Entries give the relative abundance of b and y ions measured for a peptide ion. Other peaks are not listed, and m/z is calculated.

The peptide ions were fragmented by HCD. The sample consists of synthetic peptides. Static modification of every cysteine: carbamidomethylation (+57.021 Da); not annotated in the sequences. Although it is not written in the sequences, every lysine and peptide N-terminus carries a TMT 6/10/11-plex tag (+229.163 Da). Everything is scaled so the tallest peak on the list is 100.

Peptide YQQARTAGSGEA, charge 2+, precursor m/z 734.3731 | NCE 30
219.10/3 "y2";
276.12/3 "y3";
363.15/3 "y4";
393.23/29 "b1";
420.17/5 "y5";
489.27/9 "b6++";
491.21/2 "y6";
521.29/17 "b2";
524.79/12 "b7++";
553.30/8 "b8++";
592.26/4 "y7";
596.82/12 "b9++";
625.33/10 "b10++";
649.35/9 "b3";
689.85/100 "b11++";
748.36/4 "y8";
819.40/10 "y9";
876.49/2 "b5";
947.45/7 "y10";
1075.51/20 "y11"

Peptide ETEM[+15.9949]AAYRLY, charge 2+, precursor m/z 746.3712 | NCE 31
359.21/100 "b1";
589.30/100 "b3";
599.29/100 "b8++";
756.40/50 "y6";
878.41/50 "b6"

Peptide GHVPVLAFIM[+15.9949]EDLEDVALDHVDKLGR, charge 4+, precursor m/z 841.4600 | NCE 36
175.12/8 "y1";
232.14/5 "y2";
262.16/9 "b3++";
310.69/26 "b4++";
345.22/2 "y3";
351.74/5 "y4++";
360.22/64 "b5++";
416.77/68 "b6++";
424.25/26 "b2";
452.28/100 "b7++";
523.32/91 "b3";
525.82/20 "b8++";
527.32/32 "y7++";
582.36/5 "b9++";
584.84/5 "y8++";
620.37/3 "b4";
641.38/6 "y9++";
655.88/3 "b10++";
676.90/11 "y10++";
702.48/21 "y4";
719.44/20 "b5";
726.43/21 "y11++";
777.91/3 "b12++";
783.94/17 "y12++";
817.51/8 "y5";
832.52/15 "b6";
848.46/17 "y13++";
903.56/26 "b7";
905.01/23 "y14++";
916.58/5 "y6";
962.52/21 "y15++";
1027.04/20 "y16++";
1050.63/17 "b8";
1053.64/24 "y7";
1100.56/15 "y17++";
1157.10/6 "y18++";
1163.71/5 "b9";
1168.66/9 "y8";
1230.64/3 "y19++";
1281.75/6 "y9";
1352.78/6 "y10";
1451.85/3 "y11";
1566.88/2 "y12"

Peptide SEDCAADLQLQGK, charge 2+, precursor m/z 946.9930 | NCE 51
317.20/32 "b1";
376.28/9 "y1";
433.30/16 "y2";
446.24/30 "b2";
561.27/100 "b3";
561.36/6 "y3";
674.44/3 "y4";
721.30/38 "b4";
792.34/20 "b5";
863.38/10 "b6";
978.40/47 "b7";
1091.49/2 "b8"

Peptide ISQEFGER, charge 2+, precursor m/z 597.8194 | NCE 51
175.12/100 "y1";
304.16/6 "y2";
343.25/50 "b1";
361.18/9 "y3";
430.29/53 "b2";
508.25/24 "y4";
558.34/40 "b3";
637.29/4 "y5";
687.39/25 "b4";
765.35/2 "y6";
834.46/1 "b5";
852.38/5 "y7"

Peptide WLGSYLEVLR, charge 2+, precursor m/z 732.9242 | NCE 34
175.12/100 "y1";
288.20/9 "y2";
387.27/56 "y3";
416.25/94 "b1";
516.31/3 "y4";
529.33/56 "b2";
586.36/9 "b3";
629.40/6 "y5";
673.39/15 "b4";
792.46/9 "y6";
836.45/35 "b5";
879.49/6 "y7";
936.51/44 "y8";
949.53/18 "b6";
1049.60/53 "y9";
1078.58/47 "b7";
1177.65/21 "b8";
1290.73/12 "b9"

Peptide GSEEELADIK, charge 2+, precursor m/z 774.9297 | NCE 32
287.19/9 "b1";
374.22/7 "b2";
376.28/37 "y1";
489.36/100 "y2";
503.27/17 "b3";
604.39/15 "y3";
632.31/18 "b4";
675.42/17 "y4";
761.35/34 "b5";
788.51/14 "y5";
874.44/21 "b6";
917.55/8 "y6";
945.47/15 "b7";
1046.59/7 "y7";
1060.50/79 "b8";
1173.58/12 "b9";
1175.64/2 "y8";
1262.67/3 "y9"